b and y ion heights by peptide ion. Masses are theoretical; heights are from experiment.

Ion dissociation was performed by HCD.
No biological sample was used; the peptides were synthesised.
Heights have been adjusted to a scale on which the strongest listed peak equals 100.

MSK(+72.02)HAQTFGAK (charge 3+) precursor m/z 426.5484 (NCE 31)
- 138.089 (1) [y3 2+]
- 147.113 (51) [y1]
- 211.624 (1) [y4 2+]
- 218.150 (11) [y2]
- 219.080 (6) [b2]
- 275.171 (25) [y3]
- 278.631 (7) [b4 2+]
- 326.177 (3) [y6 2+]
- 378.179 (4) [b6 2+]
- 419.196 (1) [b3]
- 422.240 (17) [y4]
- 428.703 (1) [b7 2+]
- 430.225 (47) [y8 2+]
- 523.287 (27) [y5]
- 530.283 (25) [y9 2+]
- 556.255 (13) [b4]
- 573.799 (100) [y10 2+]
- 627.292 (2) [b5]
- 651.346 (12) [y6]
- 722.383 (36) [y7]
- 755.350 (3) [b6]
- 856.398 (4) [b7]
- 859.442 (37) [y8]

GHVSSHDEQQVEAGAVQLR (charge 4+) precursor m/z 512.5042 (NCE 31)
- 175.119 (98) [y1]
- 195.088 (29) [b2]
- 208.634 (2) [y3 2+]
- 258.169 (13) [y4 2+]
- 283.788 (1) [b8 3+]
- 288.203 (15) [y2]
- 293.687 (1) [y5 2+]
- 294.156 (16) [b3]
- 322.198 (2) [y6 2+]
- 357.716 (5) [y7 2+]
- 369.160 (6) [b10 3+]
- 402.183 (1) [b11 3+]
- 416.262 (51) [y3]
- 425.178 (3) [b8 2+]
- 445.197 (8) [b12 3+]
- 489.207 (47) [b9 2+]
- 515.330 (30) [y4]
- 553.237 (100) [b10 2+]
- 556.276 (1) [y15 3+]
- 586.367 (25) [y5]
- 602.771 (26) [b11 2+]
- 605.279 (6) [b6]
- 643.389 (52) [y6]
- 664.352 (2) [y12 2+]
- 667.292 (19) [b12 2+]
- 702.811 (8) [b13 2+]
- 714.426 (58) [y7]
- 731.321 (8) [b14 2+]
- 766.840 (5) [b15 2+]
- 843.468 (21) [y8]
- 849.349 (7) [b8]
- 877.427 (1) [y16 2+]
- 942.537 (2) [y9]
- 977.407 (12) [b9]
- 1105.466 (5) [b10]

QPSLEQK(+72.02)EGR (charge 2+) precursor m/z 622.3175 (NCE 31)
- 175.119 (100) [y1]
- 226.119 (9) [b2]
- 232.140 (45) [y2]
- 313.151 (3) [b3]
- 361.183 (26) [y3]
- 409.704 (1) [y6 2+]
- 426.235 (1) [b4]
- 466.246 (6) [y7 2+]
- 535.262 (4) [b9 2+]
- 555.277 (10) [b5]
- 558.288 (24) [y9 2+]
- 561.299 (40) [y4]
- 683.336 (3) [b6]
- 689.358 (47) [y5]
- 818.400 (60) [y6]
- 931.484 (8) [y7]
- 1012.495 (1) [b8]
- 1018.516 (34) [y8]
- 1069.516 (6) [b9]
- 1115.569 (1) [y9]